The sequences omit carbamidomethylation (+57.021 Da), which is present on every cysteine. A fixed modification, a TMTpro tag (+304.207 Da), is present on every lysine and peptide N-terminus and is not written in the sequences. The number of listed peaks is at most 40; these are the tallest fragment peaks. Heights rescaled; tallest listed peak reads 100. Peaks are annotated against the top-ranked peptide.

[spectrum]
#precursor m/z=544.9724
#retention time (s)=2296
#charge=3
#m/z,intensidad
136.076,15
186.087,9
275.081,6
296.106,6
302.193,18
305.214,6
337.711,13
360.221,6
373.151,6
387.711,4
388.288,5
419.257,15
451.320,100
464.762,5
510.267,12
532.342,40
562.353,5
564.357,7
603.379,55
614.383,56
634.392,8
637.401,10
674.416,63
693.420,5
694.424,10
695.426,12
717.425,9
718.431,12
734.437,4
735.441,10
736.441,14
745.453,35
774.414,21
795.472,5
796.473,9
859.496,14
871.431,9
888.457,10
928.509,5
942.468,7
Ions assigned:
* 451.320 = y1
* 674.416 = b4
* 614.383 = y2
* 603.379 = b3
* 532.342 = b2
* 745.453 = b5
* 774.414 = y3
* 136.076 = Imm-Y
* 419.257 = b1
* 859.496 = b6
* 888.457 = y4
* 186.087 = internal-AN
* 871.431 = y4-NH3
* 942.468 = y5-NH3
* 275.081 = internal-NC
* 305.214 = intact tag
* 387.711 = y3++
Possible peptides:
#1 NLAAANCYK, probability 0.99
Mods: only the fixed ones
Theoretical neutral mass: 1631.8951 Da
Matched intensity: 70%
Bond coverage: 8 of 8
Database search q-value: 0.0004
Observed mass: 1631.895 Da

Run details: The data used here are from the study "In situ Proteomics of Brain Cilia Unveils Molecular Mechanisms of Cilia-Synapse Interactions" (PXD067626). Origin (species): Mus musculus. Recorded for this sample: extract: streptavidin-enriched biotinylated proteins; fraction: fraction 8. The sample was digested using trypsin. Fragmentation | HCD.